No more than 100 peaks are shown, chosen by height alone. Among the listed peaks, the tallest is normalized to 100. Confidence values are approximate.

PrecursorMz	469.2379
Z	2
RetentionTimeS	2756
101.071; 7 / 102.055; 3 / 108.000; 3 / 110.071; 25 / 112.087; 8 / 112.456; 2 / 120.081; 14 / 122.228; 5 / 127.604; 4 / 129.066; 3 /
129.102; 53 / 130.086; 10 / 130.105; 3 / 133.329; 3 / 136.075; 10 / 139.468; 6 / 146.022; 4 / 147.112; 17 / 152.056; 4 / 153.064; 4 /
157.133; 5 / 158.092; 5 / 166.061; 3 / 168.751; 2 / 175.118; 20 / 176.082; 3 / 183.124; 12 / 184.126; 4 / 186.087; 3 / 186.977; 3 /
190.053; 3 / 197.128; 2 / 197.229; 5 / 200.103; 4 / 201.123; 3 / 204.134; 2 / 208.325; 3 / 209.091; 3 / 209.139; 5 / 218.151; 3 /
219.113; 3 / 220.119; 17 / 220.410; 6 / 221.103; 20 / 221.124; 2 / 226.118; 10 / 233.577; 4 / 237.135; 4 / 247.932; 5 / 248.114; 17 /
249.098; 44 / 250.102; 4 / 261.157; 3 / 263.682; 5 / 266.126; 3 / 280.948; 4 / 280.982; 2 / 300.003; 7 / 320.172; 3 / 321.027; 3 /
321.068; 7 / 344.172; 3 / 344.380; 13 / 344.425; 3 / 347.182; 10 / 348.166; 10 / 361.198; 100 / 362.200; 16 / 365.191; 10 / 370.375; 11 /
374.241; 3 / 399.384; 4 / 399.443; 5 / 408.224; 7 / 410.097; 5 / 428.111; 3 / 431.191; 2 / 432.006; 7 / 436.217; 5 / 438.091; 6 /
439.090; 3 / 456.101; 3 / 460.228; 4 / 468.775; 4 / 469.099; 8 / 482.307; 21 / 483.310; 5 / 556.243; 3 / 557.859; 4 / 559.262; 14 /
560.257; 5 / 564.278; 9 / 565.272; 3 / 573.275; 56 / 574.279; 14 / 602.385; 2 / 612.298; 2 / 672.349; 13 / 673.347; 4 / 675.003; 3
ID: QHVPDWR (confidence 90%)
Molecular formula: C42H60N14O11; Theoretical neutral mass: 936.4566 Da; Precursor mass error: +5.0 ppm; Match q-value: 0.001; Source protein: Glycerol-3-phosphate acyltransferase (plsB, P58130); Location: 481-487; Precursor neutral mass: 936.461 Da; Peptide ends: one end was not made by the enzyme
Identified fragments: 175.12 is y1, 361.20 is y2, 573.28 is y4, 672.35 is y5, 266.13 is b2, 365.19 is b3, 158.09 is y1-NH3, 344.17 is y2-NH3, 556.24 is y4-NH3, 248.11 is b2-H2O, 249.10 is b2-NH3, 347.18 is b3-H2O, 348.17 is b3-NH3, 559.26 is b5-H2O, 101.07 is a1, 460.23 is parent-H2O++, 197.13 is int VP, 209.14 is int HV-CO, 237.14 is int HV, 110.07 is immonium H, 112.09 is immonium R-NH3, 250.10 is b2-NH3 isotope, 362.20 is y2 isotope, 574.28 is y4 isotope, 673.35 is y5 isotope

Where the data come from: Experimental condition: material: cell-free expression reaction (PURE system); time: 16 h at 37 °C; extract: tryptic digest. Digest: trypsin. Run on Q Exactive.